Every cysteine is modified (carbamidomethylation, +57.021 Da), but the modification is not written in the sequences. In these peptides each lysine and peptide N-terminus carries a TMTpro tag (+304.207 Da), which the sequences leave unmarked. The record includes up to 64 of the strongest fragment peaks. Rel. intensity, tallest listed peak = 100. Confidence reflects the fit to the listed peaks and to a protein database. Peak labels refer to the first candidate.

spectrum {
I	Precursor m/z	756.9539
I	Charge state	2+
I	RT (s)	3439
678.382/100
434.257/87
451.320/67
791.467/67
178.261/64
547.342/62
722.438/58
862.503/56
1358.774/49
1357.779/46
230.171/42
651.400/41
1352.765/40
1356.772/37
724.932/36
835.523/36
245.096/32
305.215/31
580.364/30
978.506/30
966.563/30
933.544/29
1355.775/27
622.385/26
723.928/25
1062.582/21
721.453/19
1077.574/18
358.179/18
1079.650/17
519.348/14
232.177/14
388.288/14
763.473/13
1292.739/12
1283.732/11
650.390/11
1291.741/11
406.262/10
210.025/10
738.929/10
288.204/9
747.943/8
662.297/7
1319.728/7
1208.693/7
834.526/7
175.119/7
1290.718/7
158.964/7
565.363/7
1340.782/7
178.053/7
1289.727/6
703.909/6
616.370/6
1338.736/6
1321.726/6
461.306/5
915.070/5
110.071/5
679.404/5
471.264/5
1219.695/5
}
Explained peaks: y1 = 451.320 | y2 = 580.364 | y3 = 651.400 | y4 = 722.438 | y5 = 835.523 | y6 = 966.563 | y7 = 1079.650 | b1 = 434.257 | b2 = 547.342 | b3 = 678.382 | b4 = 791.467 | b5 = 862.503 | b6 = 933.544 | b7 = 1062.582 | a1 = 406.262 | a2 = 519.348 | a3 = 650.390 | a4 = 763.473 | p-H2O^2+ = 747.943 | cleaved tag = 305.215
Peptide candidates:
1) EIMIAAQ(deam)K (prob. 99%)
Chemical formula: C55[13C]14H119N11[15N]4O19S
Theoretical neutral mass: 1511.8878 Da
Precursor mass error: +3.6 ppm
Intensity explained: 52%
Bonds covered: 7 of 7
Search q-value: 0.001
Residues whose order the peaks leave open: none

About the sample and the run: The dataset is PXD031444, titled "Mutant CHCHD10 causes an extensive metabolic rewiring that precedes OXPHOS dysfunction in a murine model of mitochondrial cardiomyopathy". This sample is of Mus musculus origin. The sample: material: heart. Enzymatic digestion was performed using trypsin. The peptide ions were fragmented by HCD; the mass spectrometer was Orbitrap Fusion Lumos.